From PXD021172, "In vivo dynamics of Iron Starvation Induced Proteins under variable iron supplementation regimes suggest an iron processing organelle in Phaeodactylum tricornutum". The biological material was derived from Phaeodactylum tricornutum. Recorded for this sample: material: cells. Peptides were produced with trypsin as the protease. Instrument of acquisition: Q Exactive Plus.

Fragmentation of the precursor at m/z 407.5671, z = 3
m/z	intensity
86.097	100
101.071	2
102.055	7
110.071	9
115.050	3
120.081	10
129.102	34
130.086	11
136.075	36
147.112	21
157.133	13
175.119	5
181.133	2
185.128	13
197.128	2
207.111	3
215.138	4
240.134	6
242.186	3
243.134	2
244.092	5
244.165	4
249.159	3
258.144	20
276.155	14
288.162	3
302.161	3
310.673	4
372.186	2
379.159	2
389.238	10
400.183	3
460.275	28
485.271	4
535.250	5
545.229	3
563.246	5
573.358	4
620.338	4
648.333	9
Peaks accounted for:
86.10	imm. L/I
136.08	imm. Y
129.10	y1-H2O
460.28	y4
147.11	y1
258.14	y2-H2O
276.16	y2
185.13	internal IA
157.13	internal IA-CO
130.09	y1-NH3
389.24	y3
648.33	b6
102.06	imm. E
244.09	internal GGE
573.36	y5
620.34	a6
485.27	b5
215.14	internal LE-CO
242.19	b2
115.05	internal GG
372.19	internal KGGE
243.13	internal LE
Proposed sequence: LKGGEYIALEK
Reliability: 0.99
Not ruled out: none close
Modifications: none | Error: -1.4 ppm | Cleavages seen: 7 of 10 | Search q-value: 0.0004 | Precursor neutral mass: 1219.679 Da | Order not fixed by the main ion series: L1-K2, G3-E5